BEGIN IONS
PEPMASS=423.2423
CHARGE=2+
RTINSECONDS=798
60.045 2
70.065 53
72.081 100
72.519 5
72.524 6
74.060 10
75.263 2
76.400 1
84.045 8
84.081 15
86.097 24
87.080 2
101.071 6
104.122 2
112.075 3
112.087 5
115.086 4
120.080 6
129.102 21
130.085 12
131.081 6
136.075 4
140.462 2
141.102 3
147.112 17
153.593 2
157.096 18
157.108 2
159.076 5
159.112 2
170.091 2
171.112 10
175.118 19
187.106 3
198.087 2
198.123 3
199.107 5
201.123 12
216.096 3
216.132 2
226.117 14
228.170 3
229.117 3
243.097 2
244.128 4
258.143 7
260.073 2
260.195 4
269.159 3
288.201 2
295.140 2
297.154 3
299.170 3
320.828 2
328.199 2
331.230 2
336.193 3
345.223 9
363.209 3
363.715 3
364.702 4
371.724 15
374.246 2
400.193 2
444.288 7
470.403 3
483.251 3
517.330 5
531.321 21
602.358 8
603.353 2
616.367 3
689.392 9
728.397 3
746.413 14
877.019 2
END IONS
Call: VGSASVAVR
Match probability: 0.99
Calculated monoisotopic mass: 844.4767 Da | Intensity explained: 53% | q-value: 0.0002 | Source protein: Rhodanese domain-containing protein (NITMOv2_1005, A0A0K2GA36) | Residues: 508-516 | Taxon: Nitrospira moscoviensis | Observed mass: 844.470 Da | Order not shown by the fragments: A7-V8
Matched peaks: {"72.081": "Imm-V", "129.102": "a2", "531.321": "y5", "175.118": "y1", "157.096": "b2", "226.117": "b3-H2O", "746.413": "y8", "171.112": "internal VA", "345.223": "y3", "689.392": "y7", "602.358": "y6", "258.143": "internal ASV", "444.288": "y4", "131.081": "internal SA-CO", "159.076": "internal SA", "112.087": "Imm-R-NH3", "244.128": "b3", "364.702": "y8-H2O 2+", "336.193": "y7-H2O 2+", "187.106": "internal SV", "728.397": "y8-H2O", "216.096": "internal GSA", "297.154": "b4-H2O", "483.251": "b6-H2O", "159.112": "internal SV-CO", "157.108": "y1-H2O", "198.087": "internal GSA-H2O", "328.199": "y3-NH3", "60.045": "Imm-S", "216.132": "a3"}

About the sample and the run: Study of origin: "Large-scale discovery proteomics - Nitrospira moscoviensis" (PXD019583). The sample originates from Nitrospira moscoviensis. Proteolytic enzyme: trypsin. The mass spectrometer used for acquisition was Q Exactive.